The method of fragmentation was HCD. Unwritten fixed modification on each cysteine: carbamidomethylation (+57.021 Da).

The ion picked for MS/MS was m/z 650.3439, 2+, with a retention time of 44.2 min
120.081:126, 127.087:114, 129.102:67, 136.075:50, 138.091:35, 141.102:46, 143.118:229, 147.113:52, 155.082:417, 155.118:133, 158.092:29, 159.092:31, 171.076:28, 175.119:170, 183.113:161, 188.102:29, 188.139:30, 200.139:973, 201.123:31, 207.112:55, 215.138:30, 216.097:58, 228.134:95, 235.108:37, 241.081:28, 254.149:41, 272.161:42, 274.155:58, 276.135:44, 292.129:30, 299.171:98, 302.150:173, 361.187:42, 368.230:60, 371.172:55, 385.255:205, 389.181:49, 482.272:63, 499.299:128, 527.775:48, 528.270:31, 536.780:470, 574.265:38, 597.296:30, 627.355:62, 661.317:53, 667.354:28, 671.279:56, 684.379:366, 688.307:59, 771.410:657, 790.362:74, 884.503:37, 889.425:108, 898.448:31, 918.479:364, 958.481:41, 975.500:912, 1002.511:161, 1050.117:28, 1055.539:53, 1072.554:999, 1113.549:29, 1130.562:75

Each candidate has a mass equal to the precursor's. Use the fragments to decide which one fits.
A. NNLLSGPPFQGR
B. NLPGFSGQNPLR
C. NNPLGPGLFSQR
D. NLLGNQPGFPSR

Candidate B, NLPGFSGQNPLR.

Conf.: 0.99
Labelled peaks: 1072.554 y(10), 200.139 a(2), 975.500 y(9), 771.410 y(7), 536.780 y(10)^2+, 155.082 int. PG, 684.379 y(6), 918.479 y(8), 385.255 y(3), 302.150 int. PGF, 175.119 y(1), 499.299 y(4), 120.081 immonium F, 127.087 int. PG-28, 228.134 b(2), 482.272 y(4)-17, 627.355 y(5), 368.230 y(3)-17, 207.112 int. FS-28, 389.181 int. PGFS, 527.775 y(10)-18^2+, 958.481 y(9)-17, 574.265 int. PGFSGQ, 235.108 int. FS, 528.270 y(10)-17^2+, 292.129 int. GFS, 158.092 y(1)-17, 667.354 y(6)-17